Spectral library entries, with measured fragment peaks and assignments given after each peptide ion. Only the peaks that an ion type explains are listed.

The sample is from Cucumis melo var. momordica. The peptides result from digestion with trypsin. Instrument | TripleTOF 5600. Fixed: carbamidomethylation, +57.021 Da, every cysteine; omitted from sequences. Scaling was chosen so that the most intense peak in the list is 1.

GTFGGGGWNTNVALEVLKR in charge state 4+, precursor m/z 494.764
{120.081, 1.000} = imm F
{131.080, 0.128} = a2
{175.120, 0.143} = y1
{186.125, 0.132} = NV-CO internal
{205.099, 0.064} = FG internal
{214.118, 0.073} = NV internal
{244.111, 0.073} = GW internal
{414.767, 0.112} = y7^2
{415.173, 0.089} = GGWN internal
{416.301, 0.091} = y3
{464.310, 0.056} = y8^2
{515.364, 0.160} = y4
{516.217, 0.054} = b7-H2O
{644.410, 0.478} = y5
{757.498, 0.492} = y6
{811.505, 0.066} = y7-NH3
{828.526, 0.286} = y7
{927.603, 0.108} = y8
{1041.646, 0.178} = y9
{1142.696, 0.107} = y10
{1239.727, 0.111} = y11-NH3
{1256.734, 0.096} = y11
Reliability: near certain

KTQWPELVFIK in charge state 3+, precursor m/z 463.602
{120.080, 0.237} = imm F
{129.103, 0.163} = y1-H2O
{147.113, 0.196} = y1
{159.094, 0.372} = imm W
{199.109, 0.073} = PE-CO internal
{212.140, 0.040} = b2-H2O
{227.104, 0.153} = PE internal
{230.113, 0.087} = TQ internal
{247.144, 0.115} = VF internal
{260.196, 0.166} = y2
{341.184, 0.066} = b3-NH3
{342.201, 0.044} = ELV internal
{358.209, 0.237} = b3
{360.231, 0.216} = LVF internal
{407.265, 0.525} = y3
{416.195, 0.126} = TQW internal
{506.335, 0.491} = y4
{516.293, 0.096} = a4
{516.296, 0.180} = y8^2
{526.274, 0.124} = b4-H2O
{527.260, 0.036} = b4-NH3
{544.287, 0.836} = b4
{619.419, 0.949} = y5
{641.339, 0.042} = b5
{699.403, 0.033} = PELVFI internal
{730.446, 0.203} = y6-H2O
{742.385, 0.036} = a6
{748.460, 0.541} = y6
{753.360, 0.057} = b6-NH3
{770.386, 0.525} = b6
{827.503, 0.059} = y7-H2O
{845.512, 1.000} = y7
{883.466, 0.168} = b7
Reliability: near certain

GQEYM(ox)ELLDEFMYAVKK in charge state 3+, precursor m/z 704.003
{102.053, 0.431} = imm E
{129.101, 0.292} = y1-H2O
{136.077, 0.431} = imm Y
{147.112, 0.219} = y1
{169.060, 0.438} = b2-NH3
{186.084, 1.000} = b2
{275.207, 0.365} = y2
{569.187, 0.358} = EYM(ox)E internal
{608.369, 0.435} = y5
{739.417, 0.519} = y6
{886.481, 0.644} = y7
{898.432, 0.365} = y14^2
{1015.536, 0.396} = y8
{1130.572, 0.577} = y9
{1243.627, 0.861} = y10
{1339.688, 0.146} = y11-NH3
{1356.729, 0.292} = y11
{1467.778, 0.215} = y12-H2O
Reliability: near certain

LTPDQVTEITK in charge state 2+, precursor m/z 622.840
{147.114, 0.016} = y1
{187.146, 0.082} = a2
{213.085, 0.026} = PD internal
{215.137, 0.067} = b2
{248.161, 0.012} = y2
{490.285, 0.010} = y4
{566.296, 0.026} = y10^2
{591.335, 0.050} = y5
{670.306, 0.018} = PDQVTE internal
{690.403, 0.061} = y6
{818.466, 0.057} = y7
{884.443, 0.016} = b8
{933.482, 0.057} = y8
{1030.540, 1.000} = y9
Reliability: near certain